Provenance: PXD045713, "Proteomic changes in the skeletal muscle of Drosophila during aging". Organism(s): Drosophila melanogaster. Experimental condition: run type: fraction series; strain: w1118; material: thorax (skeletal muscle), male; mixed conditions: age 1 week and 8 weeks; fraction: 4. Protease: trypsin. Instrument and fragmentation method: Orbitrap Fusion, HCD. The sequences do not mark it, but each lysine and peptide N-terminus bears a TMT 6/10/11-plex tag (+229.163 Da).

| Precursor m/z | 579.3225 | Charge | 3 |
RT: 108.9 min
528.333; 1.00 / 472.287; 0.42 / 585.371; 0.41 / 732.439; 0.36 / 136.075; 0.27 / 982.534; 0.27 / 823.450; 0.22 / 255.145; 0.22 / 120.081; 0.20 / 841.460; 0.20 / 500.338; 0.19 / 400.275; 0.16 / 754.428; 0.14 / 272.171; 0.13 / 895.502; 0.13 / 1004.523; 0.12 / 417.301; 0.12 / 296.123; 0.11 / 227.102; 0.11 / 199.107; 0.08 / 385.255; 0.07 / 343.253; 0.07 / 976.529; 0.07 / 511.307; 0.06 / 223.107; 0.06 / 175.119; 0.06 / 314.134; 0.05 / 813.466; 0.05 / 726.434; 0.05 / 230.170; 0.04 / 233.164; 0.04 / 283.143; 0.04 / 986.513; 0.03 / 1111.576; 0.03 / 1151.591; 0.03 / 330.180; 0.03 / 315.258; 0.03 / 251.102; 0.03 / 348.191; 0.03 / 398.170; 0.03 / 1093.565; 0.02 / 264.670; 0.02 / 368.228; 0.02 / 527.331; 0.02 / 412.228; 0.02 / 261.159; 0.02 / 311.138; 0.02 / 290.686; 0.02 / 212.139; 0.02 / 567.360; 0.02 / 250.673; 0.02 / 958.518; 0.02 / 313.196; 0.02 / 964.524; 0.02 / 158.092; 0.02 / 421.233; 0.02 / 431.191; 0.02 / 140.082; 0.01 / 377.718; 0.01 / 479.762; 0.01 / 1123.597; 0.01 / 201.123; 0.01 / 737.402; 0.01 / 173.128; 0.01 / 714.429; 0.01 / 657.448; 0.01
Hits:
  LGQPESYFLSLPR - 0.99
Molecular formula: C78[13C]4H127N18[15N]O22
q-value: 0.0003
Residues the ladder does not order: none
Peak labels:
120.081,Imm-F
136.075,Imm-Y
158.092,y1-NH3
173.128,int LS-CO
175.119,y1
199.107,int PE-CO
201.123,int LS
223.107,int SY-CO
227.102,int PE
230.170,intact tag
233.164,int FL-CO
251.102,int SY
255.145,y2-NH3
261.159,int FL
272.171,y2
283.143,int YF-CO
296.123,int PES-H2O
311.138,int YF
314.134,int PES
315.258,a1
330.180,int FLS-H2O
343.253,b1
348.191,int FLS
368.228,y3-NH3
385.255,y3
398.170,int SYF
400.275,b2
472.287,y4
500.338,a3
511.307,b3-NH3
528.333,b3
567.360,y5-H2O
585.371,y5
714.429,y6-H2O
726.434,a5
732.439,y6
737.402,b5-NH3
754.428,b5
813.466,a6
823.450,b6-H2O
841.460,b6
895.502,y7
964.524,y8-H2O
976.529,a7
982.534,y8
986.513,b7-H2O
1004.523,b7
1093.565,y9-H2O
1111.576,y9
1123.597,a8
1151.591,b8